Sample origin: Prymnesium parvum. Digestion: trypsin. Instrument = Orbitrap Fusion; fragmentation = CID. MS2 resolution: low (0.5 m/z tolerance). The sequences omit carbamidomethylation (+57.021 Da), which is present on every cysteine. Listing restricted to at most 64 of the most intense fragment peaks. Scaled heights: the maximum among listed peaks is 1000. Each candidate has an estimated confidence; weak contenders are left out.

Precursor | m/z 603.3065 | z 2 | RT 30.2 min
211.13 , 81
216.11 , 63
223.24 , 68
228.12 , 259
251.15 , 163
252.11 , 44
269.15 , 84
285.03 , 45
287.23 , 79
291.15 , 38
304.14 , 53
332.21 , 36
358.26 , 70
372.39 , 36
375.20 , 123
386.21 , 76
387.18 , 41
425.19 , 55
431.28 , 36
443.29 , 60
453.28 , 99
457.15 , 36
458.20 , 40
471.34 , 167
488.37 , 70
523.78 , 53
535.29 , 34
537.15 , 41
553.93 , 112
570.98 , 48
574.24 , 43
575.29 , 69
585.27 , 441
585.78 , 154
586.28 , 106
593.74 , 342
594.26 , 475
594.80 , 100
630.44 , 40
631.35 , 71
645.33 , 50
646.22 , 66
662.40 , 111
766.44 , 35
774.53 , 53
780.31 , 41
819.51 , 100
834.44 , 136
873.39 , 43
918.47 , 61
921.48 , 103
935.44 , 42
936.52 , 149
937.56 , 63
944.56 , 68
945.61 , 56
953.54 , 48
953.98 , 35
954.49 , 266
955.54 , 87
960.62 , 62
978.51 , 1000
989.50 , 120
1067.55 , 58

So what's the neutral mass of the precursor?
In daltons, 1204.598, from (m/z − 1.00728) × 2.

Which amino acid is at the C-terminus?
Arginine [R].

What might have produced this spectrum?
VQGSGDSSLTVR - firm, 99%

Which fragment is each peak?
{"y10": 978.51, "p-H2O 2+": 594.26, "b2": 228.12, "y4-NH3": 471.34, "y8": 834.44, "y3": 375.20, "y11 2+": 553.93, "y6": 662.40, "y9": 921.48, "b2-NH3": 211.13, "b7": 631.35, "y3-NH3": 358.26, "y4": 488.37, "y5": 575.29, "y6-NH3": 645.33, "b3": 285.03}

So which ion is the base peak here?
m/z 978.51 is assigned as y10, that is, the last 10 residues (GSGDSSLTVR), charge 1+.